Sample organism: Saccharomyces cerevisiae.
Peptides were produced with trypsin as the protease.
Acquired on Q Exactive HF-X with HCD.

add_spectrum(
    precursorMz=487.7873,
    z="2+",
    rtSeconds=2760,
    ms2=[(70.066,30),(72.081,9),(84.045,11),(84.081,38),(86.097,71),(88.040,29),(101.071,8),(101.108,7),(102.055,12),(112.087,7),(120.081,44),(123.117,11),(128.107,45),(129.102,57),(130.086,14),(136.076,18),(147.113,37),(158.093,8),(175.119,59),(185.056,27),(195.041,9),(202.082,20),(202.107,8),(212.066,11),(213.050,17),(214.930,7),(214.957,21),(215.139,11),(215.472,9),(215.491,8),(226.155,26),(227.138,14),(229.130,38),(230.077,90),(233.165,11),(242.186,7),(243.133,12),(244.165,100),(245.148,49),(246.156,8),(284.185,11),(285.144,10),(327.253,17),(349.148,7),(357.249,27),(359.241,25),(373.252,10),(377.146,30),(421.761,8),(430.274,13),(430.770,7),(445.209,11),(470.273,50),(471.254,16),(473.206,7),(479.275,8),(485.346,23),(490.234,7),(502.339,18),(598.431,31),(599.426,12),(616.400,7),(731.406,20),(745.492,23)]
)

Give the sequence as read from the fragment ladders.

Taking the precursor at m/z 487.7873 with its charge of 2+, we get a neutral mass of 973.560 Da.

y series, read from the C-terminus, starting from water plus a proton (19.018):
y1 147.113: +128.095 = K
y2 244.165: +97.052 = P
y3 357.249: +113.084 = L/I
y4 485.346: +128.097 = K
y5 598.431: +113.085 = L/I
y6 745.492: +147.061 = F
MH+ - last y ion: 229.08 = possibly D + N (order not shown)

From the N-terminus, the b series, with one proton (1.007) as its origin:
b2 230.077: +229.070 = possibly D + N (order not shown)
b3 377.146: +147.069 = F
b4 490.234: +113.088 = L/I
b6 731.406: +241.172 = possibly K + L/I (order not shown)
Between the last b ion and the whole peptide (MH+ - H2O): 225.15 = possibly K + P (order not shown)

That gives {229.070}FLKLPK; these steps do not settle the rest. Leu and Ile weigh the same, so both are written L.

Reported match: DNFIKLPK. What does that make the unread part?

- DN: calculated 229.070, observed 229.070
Calculated mass 973.560 Da; observed 973.560 Da.

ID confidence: firm
Fragment assignments:
- 244.165: y2
- 230.077: b2
- 86.097: Imm-L/I
- 129.102: y1-H2O
- 120.081: Imm-F
- 84.081: Imm-K-NH3
- 147.113: y1
- 598.431: y5
- 377.146: b3
- 70.066: Imm-P
- 88.040: a1
- 357.249: y3
- 226.155: y2-H2O
- 485.346: y4
- 745.492: y6
- 202.082: a2
- 731.406: b6
- 502.339: internal-FIKL
- 213.050: b2-NH3
- 130.086: y1-NH3
- 227.138: y2-NH3
- 430.274: y7(2+)
- 212.066: b2-H2O
- 373.252: y6(2+)
- 421.761: y7-NH3(2+)
- 479.275: p-NH3(2+)
- 101.108: Imm-K
- 349.148: a3
- 242.186: internal-IK
- 490.234: b4
- 473.206: b4-NH3